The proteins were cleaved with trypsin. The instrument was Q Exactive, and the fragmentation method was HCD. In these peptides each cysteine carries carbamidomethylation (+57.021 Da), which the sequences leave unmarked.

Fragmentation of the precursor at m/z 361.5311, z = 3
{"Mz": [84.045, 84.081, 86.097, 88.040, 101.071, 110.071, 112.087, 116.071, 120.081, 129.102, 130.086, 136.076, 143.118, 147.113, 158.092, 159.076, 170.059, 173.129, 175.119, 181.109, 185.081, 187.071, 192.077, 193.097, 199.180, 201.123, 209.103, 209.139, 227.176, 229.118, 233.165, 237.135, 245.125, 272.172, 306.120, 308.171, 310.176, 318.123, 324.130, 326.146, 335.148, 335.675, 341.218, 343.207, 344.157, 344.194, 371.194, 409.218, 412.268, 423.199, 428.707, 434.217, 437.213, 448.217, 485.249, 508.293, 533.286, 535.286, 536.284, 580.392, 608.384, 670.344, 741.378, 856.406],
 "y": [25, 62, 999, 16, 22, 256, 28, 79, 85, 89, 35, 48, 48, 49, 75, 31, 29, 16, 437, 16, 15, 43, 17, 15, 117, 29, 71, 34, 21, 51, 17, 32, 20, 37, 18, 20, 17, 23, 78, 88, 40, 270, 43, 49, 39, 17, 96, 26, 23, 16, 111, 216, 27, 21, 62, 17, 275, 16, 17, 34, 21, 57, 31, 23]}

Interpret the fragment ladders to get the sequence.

The neutral mass is 1081.571 Da for the 3+ precursor at m/z 361.5311.

From a start of water plus a proton (19.018), the y ions read from the C-terminal end:
y1 175.119: +156.101 = R
y2 335.148: +160.029 = C(+57.02)
y3 434.217: +99.069 = V
y4 533.286: +99.069 = V
y5 670.344: +137.058 = H
y6 741.378: +71.034 = A
y7 856.406: +115.028 = D
Taking the last y ion from MH+ leaves 226.17 = a mass that would fit L/I + L/I

Sequence with mass gaps: [226.17 Da]DAHVVCR.

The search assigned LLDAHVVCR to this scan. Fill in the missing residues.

Gap 226.17 -> LL (226.168)
Calculated mass 1081.570 Da; observed 1081.571 Da.

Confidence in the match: very high, 99%
Peak assignments:
175.119  y1
335.148  y2
434.217  y3
533.286  y4
670.344  y5
335.675  y5 2+
741.378  y6
371.194  y6 2+
856.406  y7
428.707  y7 2+
485.249  y8 2+
227.176  b2
158.092  y1-NH3
318.123  y2-NH3
199.180  a2
159.076  internal-DA-CO
181.109  internal-AH-CO
187.071  internal-DA
201.123  internal-LD-CO
209.103  internal-AH
209.139  internal-HV-CO
229.118  internal-LD
237.135  internal-HV
308.171  internal-AHV
324.130  internal-DAH
423.199  internal-DAHV
437.213  internal-LDAH
86.097  immonium L/I
88.040  immonium D
110.071  immonium H
112.087  immonium R-NH3